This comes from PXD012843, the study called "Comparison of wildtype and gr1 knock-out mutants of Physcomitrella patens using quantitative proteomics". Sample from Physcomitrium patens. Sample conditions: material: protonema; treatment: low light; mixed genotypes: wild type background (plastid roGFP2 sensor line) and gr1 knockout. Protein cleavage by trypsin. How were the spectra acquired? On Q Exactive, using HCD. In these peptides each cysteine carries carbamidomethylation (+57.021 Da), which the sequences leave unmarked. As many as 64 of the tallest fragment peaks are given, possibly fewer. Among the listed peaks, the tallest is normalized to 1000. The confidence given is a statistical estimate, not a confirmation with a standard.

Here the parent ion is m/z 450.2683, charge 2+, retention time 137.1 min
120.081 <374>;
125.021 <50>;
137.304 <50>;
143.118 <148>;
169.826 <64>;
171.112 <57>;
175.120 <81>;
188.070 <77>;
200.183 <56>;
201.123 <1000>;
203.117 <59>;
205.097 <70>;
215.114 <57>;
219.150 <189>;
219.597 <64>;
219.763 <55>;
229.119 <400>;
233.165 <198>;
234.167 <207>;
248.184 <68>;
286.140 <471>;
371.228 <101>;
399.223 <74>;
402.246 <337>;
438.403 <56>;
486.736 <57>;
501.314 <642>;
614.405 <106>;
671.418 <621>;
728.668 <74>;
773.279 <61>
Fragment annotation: y1 = 175.120, y4 = 402.246, y5 = 501.314, y6 = 614.405, y7 = 671.418, b2 = 229.119, b3 = 286.140, b4 = 399.223, y2-NH3 = 215.114, a2 = 201.123, a4 = 371.228, int(LG-CO) = 143.118, int(LG) = 171.112
Best hit: DLGIVGLGR (0.98)
Calculated monoisotopic mass: 898.5236 Da
Cleavages seen: 5 of 8
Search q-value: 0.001
Neutral mass: 898.522 Da